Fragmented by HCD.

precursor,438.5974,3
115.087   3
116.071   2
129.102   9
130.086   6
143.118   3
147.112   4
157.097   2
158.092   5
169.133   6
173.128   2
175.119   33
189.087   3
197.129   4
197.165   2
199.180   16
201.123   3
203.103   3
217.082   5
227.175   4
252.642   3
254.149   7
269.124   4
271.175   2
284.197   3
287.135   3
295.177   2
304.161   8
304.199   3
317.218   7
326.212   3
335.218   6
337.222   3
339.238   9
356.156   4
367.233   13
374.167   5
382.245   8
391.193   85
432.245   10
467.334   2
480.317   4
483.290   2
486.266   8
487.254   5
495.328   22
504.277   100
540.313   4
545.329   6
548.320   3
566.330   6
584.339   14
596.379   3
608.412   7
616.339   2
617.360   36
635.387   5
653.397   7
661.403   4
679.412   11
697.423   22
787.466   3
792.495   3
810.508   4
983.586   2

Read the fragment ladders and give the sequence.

The uncharged mass of the precursor at m/z 438.5974 (3+) is 1312.770 Da.

Series: y; read from: C-terminus; start: water plus a proton (19.018):
y1 175.119: +156.101 = R
y2 304.161: +129.042 = E
y3 391.193: +87.032 = S
y4 504.277: +113.084 = L/I
y5 617.360: +113.083 = L/I
y7 787.466: +170.106 = a mass that would fit A + V, or G + L/I
y9 983.586: +196.120 = a mass that would fit P + V
Step from the last y ion to MH+: 330.19 = residues left unassigned

b ladder (N-terminus first), start = proton (1.007):
b2 203.103: +202.096 = a mass that would fit A + M, or T + T
b? 584.339: +381.236 = residues left unassigned
b? 697.423: +113.084 = L/I
b? 810.508: +113.085 = L/I

Joining the ladders at b 203.103 and y 983.586: 128.10 = K
Joining the ladders at b 584.339 and y 787.466: 57.02 = G

Result: [202.096 Da]K[196.120 Da]GLLLSER, incomplete where a mass is shown. L is written for L/I.

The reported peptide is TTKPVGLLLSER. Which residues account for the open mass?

The gap of 202.096 is TT, calculated 202.095.
The gap of 196.120 is PV, calculated 196.121.
Calculated mass 1312.771 Da; observed 1312.770 Da.

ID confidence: 99%
Marked peaks: 157.097 (b3-H2O²⁺), 158.092 (y1-NH3), 169.133 (int. PV-CO), 173.128 (int. LS-CO), 175.119 (y1), 189.087 (int. SE-CO), 197.129 (int. PV), 199.180 (int. LL-CO), 201.123 (int. LS), 203.103 (b2), 217.082 (int. SE), 227.175 (int. LL), 252.642 (y4²⁺), 254.149 (int. PVG), 284.197 (int. GLL), 287.135 (y2-NH3), 304.161 (y2), 367.233 (int. PVGL), 374.167 (y3-NH3), 382.245 (int. KPVG), 391.193 (y3), 480.317 (int. PVGLL), 483.290 (y9-H2O²⁺), 486.266 (y4-H2O), 487.254 (y4-NH3), 504.277 (y4), 566.330 (b6-H2O), 584.339 (b6), 617.360 (y5), 679.412 (b7-H2O), 697.423 (b7), 787.466 (y7), 792.495 (b8-H2O), 810.508 (b8), 983.586 (y9)